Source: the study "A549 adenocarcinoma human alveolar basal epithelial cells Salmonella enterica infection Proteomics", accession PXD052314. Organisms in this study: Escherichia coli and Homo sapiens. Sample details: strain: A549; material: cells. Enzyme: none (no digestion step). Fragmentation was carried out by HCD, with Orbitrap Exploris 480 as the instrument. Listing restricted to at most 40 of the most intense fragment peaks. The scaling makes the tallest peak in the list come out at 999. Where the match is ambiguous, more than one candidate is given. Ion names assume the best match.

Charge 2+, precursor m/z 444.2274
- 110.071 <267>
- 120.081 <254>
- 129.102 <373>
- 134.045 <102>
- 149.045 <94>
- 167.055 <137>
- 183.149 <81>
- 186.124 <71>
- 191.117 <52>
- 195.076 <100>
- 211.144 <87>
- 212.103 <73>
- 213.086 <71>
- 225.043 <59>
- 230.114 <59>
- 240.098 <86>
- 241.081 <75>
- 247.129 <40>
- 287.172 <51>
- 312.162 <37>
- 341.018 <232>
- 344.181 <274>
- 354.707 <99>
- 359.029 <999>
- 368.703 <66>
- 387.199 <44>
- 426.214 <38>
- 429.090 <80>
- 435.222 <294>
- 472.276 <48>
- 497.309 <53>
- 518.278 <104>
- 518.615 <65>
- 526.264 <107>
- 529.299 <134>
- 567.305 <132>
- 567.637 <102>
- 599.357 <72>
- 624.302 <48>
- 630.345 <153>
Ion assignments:
134.045	y1 +D
247.129	y2 +L
344.181	y3 +P
472.276	y4 +K
529.299	y5 +G
630.345	y6 +T
240.098	b2-H2O
241.081	b2-NH3
526.264	b5-H2O
624.302	b6-NH3
312.162	b6-H2O(2+)
368.703	b7-H2O(2+)
230.114	a2
435.222	precursor-H2O(2+)
287.172	int TGK
Possible peptides:
* QETGKPLD, probability 99%
Molecular formula: C37H62N10O15
Calculated mass: 886.4396 Da
Precursor mass error: +0.7 ppm
Matched intensity: 30%
Source protein: Annexin A1 (ANXA1, P04083)
Residues: 86-93
Observed mass: 886.440 Da
Residues the ladder does not order: Q1-E2